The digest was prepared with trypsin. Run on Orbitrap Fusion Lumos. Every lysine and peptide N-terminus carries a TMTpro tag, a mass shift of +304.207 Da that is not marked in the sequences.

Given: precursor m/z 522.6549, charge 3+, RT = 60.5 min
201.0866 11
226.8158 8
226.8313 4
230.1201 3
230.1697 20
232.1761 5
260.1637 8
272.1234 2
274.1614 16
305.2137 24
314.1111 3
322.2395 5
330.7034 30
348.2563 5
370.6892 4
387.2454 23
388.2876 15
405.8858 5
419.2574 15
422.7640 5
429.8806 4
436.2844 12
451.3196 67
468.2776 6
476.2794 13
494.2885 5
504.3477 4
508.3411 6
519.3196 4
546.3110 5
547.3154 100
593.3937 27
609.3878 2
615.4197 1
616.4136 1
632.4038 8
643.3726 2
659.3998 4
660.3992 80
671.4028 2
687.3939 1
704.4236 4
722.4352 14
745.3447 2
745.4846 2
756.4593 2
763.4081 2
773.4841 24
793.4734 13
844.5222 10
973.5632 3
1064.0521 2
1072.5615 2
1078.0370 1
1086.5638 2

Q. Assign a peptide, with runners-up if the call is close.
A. NQLLAEAAK [0.99]

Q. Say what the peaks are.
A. y_1 = 451.32 | y_3 = 593.39 | y_4 = 722.44 | y_5 = 793.47 | b_1 = 419.26 | b_2 = 547.32 | b_3 = 660.40 | b_4 = 773.48 | b_5 = 844.52 | b_6 = 973.56 | y_2-H2O = 504.35 | y_4-H2O = 704.42 | b_3-NH3 = 643.37 | b_4-NH3 = 756.46 | a_2 = 519.32 | a_3 = 632.40 | a_4 = 745.48 | internal-AE = 201.09 | internal-AEA = 272.12 | whole tag = 305.21

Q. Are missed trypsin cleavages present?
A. Missed cleavages: none.